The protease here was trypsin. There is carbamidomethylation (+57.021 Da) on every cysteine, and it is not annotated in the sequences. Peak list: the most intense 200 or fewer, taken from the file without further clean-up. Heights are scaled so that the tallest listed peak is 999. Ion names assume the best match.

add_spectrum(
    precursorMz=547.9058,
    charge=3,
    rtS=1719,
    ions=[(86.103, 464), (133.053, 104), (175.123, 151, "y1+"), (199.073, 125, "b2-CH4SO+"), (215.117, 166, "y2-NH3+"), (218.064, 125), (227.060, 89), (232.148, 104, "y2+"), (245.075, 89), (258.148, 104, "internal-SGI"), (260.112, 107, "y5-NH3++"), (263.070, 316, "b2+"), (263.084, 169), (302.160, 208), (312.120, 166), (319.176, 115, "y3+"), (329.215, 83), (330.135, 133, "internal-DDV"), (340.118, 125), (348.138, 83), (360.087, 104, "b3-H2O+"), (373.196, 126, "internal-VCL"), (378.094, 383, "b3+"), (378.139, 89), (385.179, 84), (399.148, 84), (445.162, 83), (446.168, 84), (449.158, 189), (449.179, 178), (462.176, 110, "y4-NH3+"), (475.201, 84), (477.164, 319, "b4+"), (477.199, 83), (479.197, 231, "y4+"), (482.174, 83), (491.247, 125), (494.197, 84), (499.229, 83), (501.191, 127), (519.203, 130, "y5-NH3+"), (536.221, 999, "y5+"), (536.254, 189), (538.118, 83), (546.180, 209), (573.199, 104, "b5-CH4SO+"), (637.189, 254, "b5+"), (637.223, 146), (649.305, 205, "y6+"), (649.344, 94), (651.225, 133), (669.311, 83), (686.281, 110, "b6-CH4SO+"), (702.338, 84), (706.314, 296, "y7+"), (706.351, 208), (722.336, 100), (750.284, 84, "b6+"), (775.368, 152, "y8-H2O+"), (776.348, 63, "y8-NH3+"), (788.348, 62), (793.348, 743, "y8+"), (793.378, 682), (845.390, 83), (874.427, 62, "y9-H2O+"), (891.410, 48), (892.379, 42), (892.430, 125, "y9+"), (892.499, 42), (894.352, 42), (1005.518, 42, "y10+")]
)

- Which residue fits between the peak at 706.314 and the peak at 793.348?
  The gap is 87.034, which matches serine (S), residue mass 87.032.

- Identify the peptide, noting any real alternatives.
  M(+15.99)DDVCLVSGIGCSGR
Certainty: very strong, 99%

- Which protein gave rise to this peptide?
  OorB subunit of 2-oxoglutarate:acceptor oxidoreductase (oorB, O68229, Helicobacter pylori), residues 42 to 56; the same sequence is also encoded elsewhere (other genes: 12).